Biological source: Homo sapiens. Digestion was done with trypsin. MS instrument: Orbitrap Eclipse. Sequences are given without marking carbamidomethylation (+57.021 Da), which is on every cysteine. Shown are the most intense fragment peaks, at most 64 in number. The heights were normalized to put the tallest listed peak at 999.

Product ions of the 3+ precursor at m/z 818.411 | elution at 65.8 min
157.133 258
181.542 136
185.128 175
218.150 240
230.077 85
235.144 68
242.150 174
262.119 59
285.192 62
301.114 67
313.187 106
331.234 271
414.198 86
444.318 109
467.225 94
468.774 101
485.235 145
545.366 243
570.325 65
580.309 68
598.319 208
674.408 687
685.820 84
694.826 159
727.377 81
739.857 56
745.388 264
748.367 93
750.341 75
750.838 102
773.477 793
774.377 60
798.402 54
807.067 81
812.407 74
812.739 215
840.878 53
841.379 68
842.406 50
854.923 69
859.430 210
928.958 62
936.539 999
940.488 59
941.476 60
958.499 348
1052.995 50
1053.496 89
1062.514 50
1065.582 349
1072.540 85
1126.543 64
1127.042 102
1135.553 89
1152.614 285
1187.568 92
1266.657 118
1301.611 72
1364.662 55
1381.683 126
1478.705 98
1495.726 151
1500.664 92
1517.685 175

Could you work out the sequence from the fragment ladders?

The precursor ion (m/z 818.411, charge 3+) has a neutral mass of 2452.211 Da.

y series from the C-terminal end, starting value H2O + H+ (19.018):
y2 218.150: +199.132 = maybe A + K; order not shown
y3 331.234: +113.084 = L/I
y4 444.318: +113.084 = L/I
y5 545.366: +101.048 = T
y6 674.408: +129.042 = E
y7 773.477: +99.069 = V
y8 936.539: +163.062 = Y
y9 1065.582: +129.043 = E
y10 1152.614: +87.032 = S
y11 1266.657: +114.043 = N
y12 1381.683: +115.026 = D
y13 1495.726: +114.043 = N
From: last y ion; to: whole peptide (MH+); difference: 957.49 = an unresolved gap

We read the b series from the N-terminus, starting from a proton (1.007):
b2 185.128: +184.121 = maybe A + L/I; order not shown
b3 242.150: +57.022 = G
b4 313.187: +71.037 = A
b6 485.235: +172.048 = maybe D + G; order not shown
b7 598.319: +113.084 = L/I
b8 745.388: +147.069 = F
b9 859.430: +114.042 = N
b10 958.499: +99.069 = V
b11 1072.540: +114.041 = N
b12 1187.568: +115.028 = D
b13 1301.611: +114.043 = N
b15 1517.685: +216.074 = maybe D + T, or E + S; order not shown

From these steps alone: {184.121}GA{172.048}LFNVNDNSEYVETLL{199.132}. Any L could be I.

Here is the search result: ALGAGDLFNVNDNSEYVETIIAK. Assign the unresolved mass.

AL accounts for the 184.121 gap (calc. 184.121).
GD accounts for the 172.048 gap (calc. 172.048).
AK accounts for the 199.132 gap (calc. 199.132).
Whole peptide: calculated 2452.212 Da, measured 2452.211.

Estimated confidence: secure
Peaks accounted for: y_8 (936.539), y_7 (773.477), y_6 (674.408), y_9 (1065.582), b_10 (958.499), y_10 (1152.614), y_3 (331.234), b_8 (745.388), a_2 (157.133), y_5 (545.366), y_2 (218.150), precursor-NH3 3+ (812.739), b_9 (859.430), b_7 (598.319), b_15 (1517.685), b_2 (185.128), b_3 (242.150), y_13 (1495.726), b_6 (485.235), y_12 (1381.683), y_11 (1266.657), y_4 (444.318), b_4 (313.187), y_21-NH3 2+ isotope (1127.042), y_8 2+ (468.774), y_13-NH3 (1478.705), b_6-H2O (467.225), y_13 2+ (748.367), b_12 (1187.568), b_15-NH3 (1500.664), int(ND) (230.077), b_11 (1072.540), b_8-H2O (727.377), precursor-H2O 3+ (812.407), b_13 (1301.611), y_15 2+ (854.923), b_7-H2O (580.309), int(GAGD) (301.114), a_7 (570.325), y_21-NH3 2+ (1126.543), a_4 (285.192), b_10-NH3 (941.476), b_10-H2O (940.488), int(FN) (262.119), y_13-NH3 2+ (739.857), y_12-NH3 (1364.662), b_9-NH3 (842.406), y_19-NH3 2+ (1062.514)